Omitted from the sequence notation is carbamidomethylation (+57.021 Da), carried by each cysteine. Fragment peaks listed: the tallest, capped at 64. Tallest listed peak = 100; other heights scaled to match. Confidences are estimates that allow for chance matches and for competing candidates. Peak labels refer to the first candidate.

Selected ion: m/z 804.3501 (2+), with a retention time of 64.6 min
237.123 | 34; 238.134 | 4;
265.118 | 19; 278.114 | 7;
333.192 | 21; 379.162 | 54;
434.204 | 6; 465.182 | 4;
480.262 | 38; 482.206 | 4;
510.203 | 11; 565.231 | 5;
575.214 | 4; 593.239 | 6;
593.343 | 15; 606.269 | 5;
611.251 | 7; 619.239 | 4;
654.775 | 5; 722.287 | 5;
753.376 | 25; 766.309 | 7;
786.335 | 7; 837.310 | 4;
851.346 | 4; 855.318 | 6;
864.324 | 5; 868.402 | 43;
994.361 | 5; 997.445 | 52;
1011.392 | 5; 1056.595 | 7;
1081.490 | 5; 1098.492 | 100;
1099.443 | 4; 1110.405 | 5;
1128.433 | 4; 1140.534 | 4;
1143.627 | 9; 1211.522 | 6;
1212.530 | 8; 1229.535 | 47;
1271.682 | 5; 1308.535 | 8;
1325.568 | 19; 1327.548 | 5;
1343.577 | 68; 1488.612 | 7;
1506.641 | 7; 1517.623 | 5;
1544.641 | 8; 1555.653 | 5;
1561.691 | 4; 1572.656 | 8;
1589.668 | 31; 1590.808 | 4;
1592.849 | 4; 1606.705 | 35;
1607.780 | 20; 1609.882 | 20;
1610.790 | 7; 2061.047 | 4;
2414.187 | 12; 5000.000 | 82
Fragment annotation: 333.192 y2+ +WK | 480.262 y3+ +F | 593.343 y4+ +I | 753.376 y5+ +C | 868.402 y6+ +D | 997.445 y7+ +E | 1098.492 y8+ +T | 1229.535 y9+ +M | 1343.577 y10+ +N | 1506.641 y11+ +Y | 265.118 b2+ +TY | 379.162 b3+ +N | 510.203 b4+ +M | 611.251 b5+ +T | 855.318 b7+ +ED | 1128.433 b9+ +CI | 1211.522 y9-H2O+ | 606.269 y9-H2O++ | 1325.568 y10-H2O+ | 593.239 b5-H2O+ | 722.287 b6-H2O+ | 837.310 b7-H2O+ | 237.123 a2+ | 482.206 a4+ | 278.114 int(YN) | 1212.530 y9-H2O+ isotope
Sequence: TYNMTEDCIFWK
Certainty: 0.99
Formula: C72H102N16O22S2
Theoretical neutral mass: 1606.6796 Da
Intensity explained: 62%
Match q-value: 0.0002
Measured neutral mass: 1606.686 Da

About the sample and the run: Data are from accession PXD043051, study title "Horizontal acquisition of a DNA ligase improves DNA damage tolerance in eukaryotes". Origin (species): Adineta vaga. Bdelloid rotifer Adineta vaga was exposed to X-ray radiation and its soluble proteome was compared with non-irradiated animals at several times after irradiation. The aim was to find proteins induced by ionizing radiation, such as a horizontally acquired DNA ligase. Peptides were generated by digestion with trypsin. Acquired on timsTOF Pro.